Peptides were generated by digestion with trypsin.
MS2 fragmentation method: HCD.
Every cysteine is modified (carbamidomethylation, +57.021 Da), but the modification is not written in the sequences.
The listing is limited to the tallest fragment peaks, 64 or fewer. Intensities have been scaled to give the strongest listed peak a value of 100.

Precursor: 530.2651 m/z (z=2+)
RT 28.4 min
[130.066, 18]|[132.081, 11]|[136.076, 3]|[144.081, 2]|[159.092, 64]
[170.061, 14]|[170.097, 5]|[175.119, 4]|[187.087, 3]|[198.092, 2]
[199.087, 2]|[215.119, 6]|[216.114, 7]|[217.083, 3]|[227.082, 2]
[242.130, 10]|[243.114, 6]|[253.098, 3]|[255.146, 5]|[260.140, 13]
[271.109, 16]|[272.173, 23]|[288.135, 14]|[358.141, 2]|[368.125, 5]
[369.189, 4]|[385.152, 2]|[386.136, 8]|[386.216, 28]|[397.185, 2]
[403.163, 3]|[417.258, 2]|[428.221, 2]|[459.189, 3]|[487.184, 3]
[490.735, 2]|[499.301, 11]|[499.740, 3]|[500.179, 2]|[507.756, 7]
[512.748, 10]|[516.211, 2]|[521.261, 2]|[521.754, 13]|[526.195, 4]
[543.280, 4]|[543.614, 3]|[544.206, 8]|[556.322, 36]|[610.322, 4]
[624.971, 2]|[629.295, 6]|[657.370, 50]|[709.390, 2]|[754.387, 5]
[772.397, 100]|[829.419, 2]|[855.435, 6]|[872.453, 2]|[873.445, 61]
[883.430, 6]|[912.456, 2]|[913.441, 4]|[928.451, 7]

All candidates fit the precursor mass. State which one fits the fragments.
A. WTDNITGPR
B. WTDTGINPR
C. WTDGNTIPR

B

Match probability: 0.99
Assigned peaks:
m/z 772.397: y7
m/z 159.092: immonium W
m/z 873.445: y8
m/z 657.370: y6
m/z 556.322: y5
m/z 386.216: y3
m/z 272.173: y2
m/z 288.135: b2
m/z 260.140: a2
m/z 521.754: precursor-NH3²⁺
m/z 499.301: y4
m/z 855.435: y8-H2O
m/z 754.387: y7-H2O
m/z 255.146: y2-NH3
m/z 175.119: y1
m/z 369.189: y3-NH3
m/z 403.163: b3
m/z 217.083: internal TD
m/z 521.261: precursor-H2O²⁺
m/z 385.152: b3-H2O
m/z 428.221: y8-H2O²⁺